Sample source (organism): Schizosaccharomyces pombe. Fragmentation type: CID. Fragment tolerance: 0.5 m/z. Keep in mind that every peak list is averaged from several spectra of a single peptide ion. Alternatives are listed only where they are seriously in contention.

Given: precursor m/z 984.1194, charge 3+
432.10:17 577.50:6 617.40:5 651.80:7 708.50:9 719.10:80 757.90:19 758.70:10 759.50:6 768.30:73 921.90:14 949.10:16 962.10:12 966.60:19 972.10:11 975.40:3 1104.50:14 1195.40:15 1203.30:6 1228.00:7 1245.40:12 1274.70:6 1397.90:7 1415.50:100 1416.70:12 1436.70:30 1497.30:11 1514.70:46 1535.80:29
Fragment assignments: 432.10 [y4], 975.40 [y9], 1436.70 [y13], 719.10 [y13++], 1535.80 [y14], 768.30 [y14++], 1245.40 [b11], 651.80 [b12++], 1415.50 [b13], 708.50 [b13++], 1514.70 [b14], 757.90 [b14++], 1195.40 [b22++], 1104.50 [a10], 1416.70 [b13 isotope]
Suggested sequence: NVNSNDDDEEIGIVPSNYITEAEPSTK 0.60; alternatively another sequence or form 0.40